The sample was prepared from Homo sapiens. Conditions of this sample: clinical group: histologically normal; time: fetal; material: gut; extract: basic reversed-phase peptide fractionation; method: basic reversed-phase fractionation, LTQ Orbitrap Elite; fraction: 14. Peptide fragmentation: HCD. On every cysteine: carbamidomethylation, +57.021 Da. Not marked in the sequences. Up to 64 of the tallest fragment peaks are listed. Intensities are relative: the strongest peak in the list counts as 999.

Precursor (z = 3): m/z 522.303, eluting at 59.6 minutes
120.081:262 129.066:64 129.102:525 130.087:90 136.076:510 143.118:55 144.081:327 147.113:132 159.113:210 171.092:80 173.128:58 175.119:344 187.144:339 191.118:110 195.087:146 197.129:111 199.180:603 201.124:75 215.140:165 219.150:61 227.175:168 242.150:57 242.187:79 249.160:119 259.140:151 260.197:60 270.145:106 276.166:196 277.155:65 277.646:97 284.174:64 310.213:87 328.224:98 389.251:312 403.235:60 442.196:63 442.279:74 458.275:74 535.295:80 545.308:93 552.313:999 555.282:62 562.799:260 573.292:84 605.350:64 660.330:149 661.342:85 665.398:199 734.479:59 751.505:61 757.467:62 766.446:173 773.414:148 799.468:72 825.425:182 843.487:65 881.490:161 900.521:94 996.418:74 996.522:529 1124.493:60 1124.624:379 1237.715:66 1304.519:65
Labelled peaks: 175.119 y1, 276.166 y2, 389.251 y3, 552.313 y4, 665.398 y5, 766.446 y6, 562.799 y9^2, 227.175 b2, 328.224 b3, 259.140 y2-NH3, 310.213 b3-H2O, 199.180 a2, 187.144 int LT-CO, 197.129 int LT-H2O, 215.140 int LT, 242.187 int IK, 249.160 int IY-CO, 277.155 int IY, 136.076 imm. Y
Proposed sequence: LLTIKDDTIYLTR (confidence 99%)
Mods: none
Intensity explained: 47%
Protein match: Mucin-2 (MUC2, Q02817)
Organism: Homo sapiens